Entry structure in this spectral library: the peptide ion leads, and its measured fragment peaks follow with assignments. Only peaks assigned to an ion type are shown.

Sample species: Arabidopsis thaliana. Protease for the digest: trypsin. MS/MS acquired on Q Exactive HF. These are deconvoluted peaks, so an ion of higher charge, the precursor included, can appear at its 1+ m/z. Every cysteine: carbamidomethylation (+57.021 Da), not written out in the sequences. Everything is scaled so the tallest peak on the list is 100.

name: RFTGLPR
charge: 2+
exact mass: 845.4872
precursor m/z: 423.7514
70.066	3.4 "immonium P"
86.097	17.2 "immonium L/I"
112.087	1.1 "immonium R-NH3"
120.081	1.1 "immonium F"
175.119	3.8 "y1"
255.145	4.0 "y2-NH3"
547.334	1.0 "a5"
575.329	3.0 "b5"
690.395	1.3 "y6"
846.494	100.0 "prec"
Confidence: 0.85

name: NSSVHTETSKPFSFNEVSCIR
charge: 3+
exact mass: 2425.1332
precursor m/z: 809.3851
174.087	3.6 "a2"
175.119	5.3 "y1"
202.082	11.6 "b2"
216.135	4.9 "int(SK)"
217.134	9.4 "int(PF-CO)"
239.113	2.8 "int(HT)"
245.128	6.0 "int(PF)"
271.103	13.6 "b3-H2O"
289.115	4.6 "b3"
332.162	4.0 "int(PFS)"
370.171	10.9 "b4-H2O"
448.235	4.1 "y3"
497.247	4.9 "a5"
525.241	15.7 "b5"
535.265	19.1 "y4"
626.291	8.0 "b6"
634.333	19.4 "y5"
755.332	6.8 "b7"
763.376	15.6 "y6"
838.373	3.1 "b8-H2O"
856.376	8.4 "b8"
877.419	25.3 "y7"
925.401	7.6 "b9-H2O"
943.411	8.0 "b9"
1024.488	22.4 "y8"
1053.488	5.6 "b10-H2O"
1071.506	17.2 "b10"
1111.520	44.2 "y9"
1113.034	6.4 "y19^2"
1258.587	13.1 "y10"
1297.607	4.9 "b12-H2O"
1337.621	4.9 "y11-H2O"
1355.640	100.0 "y11"
1384.641	2.8 "b13-H2O"
1483.726	13.5 "y12"
1663.773	3.0 "b15"
1671.818	8.2 "y14"
1775.788	5.3 "b16-NH3"
1782.839	4.1 "y15-H2O"
1792.813	6.2 "b16"
1800.849	13.6 "y15"
1901.903	41.4 "y16"
2020.952	29.1 "y17-H2O"
2038.963	92.7 "y17"
2120.016	4.4 "y18-H2O"
2138.032	11.5 "y18"
2294.094	3.6 "y20-H2O"
2312.092	11.6 "y20"
Confidence: 0.99

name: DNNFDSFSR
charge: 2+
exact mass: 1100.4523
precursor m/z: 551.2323
87.056	15.8 "immonium N"
88.040	48.4 "a1"
120.081	27.7 "immonium F"
158.092	4.7 "y1-NH3"
175.119	27.6 "y1"
202.083	14.1 "a2"
212.067	19.7 "b2-H2O"
213.050	18.3 "b2-NH3"
229.093	5.0 "int(NN)"
230.077	70.3 "b2"
245.125	7.0 "y2-NH3"
262.150	33.1 "y2"
327.093	20.8 "b3-NH3"
344.119	20.1 "b3"
409.220	23.5 "y3"
491.188	5.0 "b4"
496.251	86.8 "y4"
593.264	11.2 "y5-H2O"
611.279	100.0 "y5"
740.331	4.1 "y6-H2O"
758.345	58.7 "y6"
855.363	16.6 "y7-NH3"
872.388	40.7 "y7"
Confidence: 0.99

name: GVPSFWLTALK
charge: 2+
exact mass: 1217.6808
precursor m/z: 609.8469
86.097	20.8 "immonium L/I"
120.081	15.0 "immonium F"
129.102	40.5 "a2"
130.086	6.1 "y1-NH3"
147.113	24.5 "y1"
157.097	21.4 "b2"
260.198	2.7 "y2"
266.148	13.5 "int(VPS-H2O)"
284.162	6.4 "int(VPS)"
314.149	6.9 "int(PSF-H2O)"
331.238	2.2 "y3"
332.159	6.1 "int(PSF)"
432.279	7.1 "y4"
518.242	2.4 "int(PSFW)"
545.364	6.9 "y5"
731.446	15.2 "y6"
878.511	26.8 "y7"
965.543	30.2 "y8"
1044.583	4.3 "y9-H2O"
1062.597	100.0 "y9"
Confidence: 0.99

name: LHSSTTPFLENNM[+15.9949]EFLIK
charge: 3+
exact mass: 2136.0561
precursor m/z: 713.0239
147.113	64.2 "y1"
215.139	16.1 "int(LE-CO)"
217.133	21.5 "int(PF-CO)"
233.165	29.5 "int(FL-CO)"
243.134	10.8 "int(LE)"
245.129	12.8 "int(PF)"
251.150	35.5 "b2"
260.197	44.9 "y2"
261.159	11.3 "int(FL)"
373.281	16.7 "y3"
487.256	9.4 "int(PFLE)"
520.349	12.6 "y4"
526.257	9.2 "b5"
609.299	73.1 "b6-H2O"
627.312	80.5 "b6"
649.387	13.0 "y5"
706.353	30.2 "b7-H2O"
724.361	23.6 "b7"
843.433	12.0 "a8"
853.416	19.3 "b8-H2O"
871.432	100.0 "b8"
910.465	25.6 "y7"
960.508	15.5 "y8-CH4SO"
984.520	17.7 "b9"
1007.485	10.5 "y8-NH3"
1024.514	44.2 "y8"
1089.550	14.7 "y9-CH4SO"
1113.544	14.6 "b10"
1136.525	27.1 "y9-NH3"
1153.554	31.7 "y9"
1266.635	10.1 "y10"
Confidence: 0.99